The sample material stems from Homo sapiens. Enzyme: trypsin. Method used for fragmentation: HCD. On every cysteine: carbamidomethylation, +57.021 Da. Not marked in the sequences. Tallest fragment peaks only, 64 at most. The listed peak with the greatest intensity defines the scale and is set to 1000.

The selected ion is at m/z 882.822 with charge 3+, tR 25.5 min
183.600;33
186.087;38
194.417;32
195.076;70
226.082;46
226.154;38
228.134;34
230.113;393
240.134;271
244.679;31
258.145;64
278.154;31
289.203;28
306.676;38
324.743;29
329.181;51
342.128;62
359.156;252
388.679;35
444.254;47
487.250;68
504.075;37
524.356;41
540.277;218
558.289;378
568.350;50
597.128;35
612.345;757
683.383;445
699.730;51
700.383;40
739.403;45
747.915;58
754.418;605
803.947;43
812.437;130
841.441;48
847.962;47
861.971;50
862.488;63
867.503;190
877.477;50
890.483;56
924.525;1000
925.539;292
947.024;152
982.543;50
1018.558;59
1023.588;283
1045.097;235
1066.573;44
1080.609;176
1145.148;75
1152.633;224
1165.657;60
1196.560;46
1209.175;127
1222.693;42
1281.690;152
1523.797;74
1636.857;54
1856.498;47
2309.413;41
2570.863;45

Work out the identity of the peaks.
  924.525 y10
  612.345 y6
  683.383 y7
  230.113 b2
  558.289 b5
  1023.588 y11
  240.134 int. AAP
  359.156 b3
  1045.097 y20 2+
  1152.633 y12
  540.277 b5-H2O
  867.503 y9
  1080.609 y21 2+
  1281.690 y13
  947.024 b17 2+
  812.437 b14 2+
  1209.175 y23 2+
  487.250 b4
  258.145 int. EK
  342.128 b3-NH3
  747.915 b13 2+
  890.483 b16 2+
  1636.857 y16
  329.181 int. EKA
  861.971 b15 2+
  982.543 b18 2+
  444.254 y4
  739.403 b13-NH3 2+
  306.676 y6 2+
  228.134 int. IN

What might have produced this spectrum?
TQEKAPVKKINQEEVGLAAPAPTAR
Confidence: 99%

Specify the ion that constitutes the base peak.
At m/z 924.525: y10, corresponding to the last 10 residues (GLAAPAPTAR), charge 1+.

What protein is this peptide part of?
Myeloid cell nuclear differentiation antigen (MNDA, P41218), residues 95 to 119.

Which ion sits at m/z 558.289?
That peak, m/z 558.289, is b5: the first 5 residues (TQEKA), charge 1+.

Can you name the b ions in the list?
b2, b3, b4, b5, b13, b14, b15, b16, b17 and b18.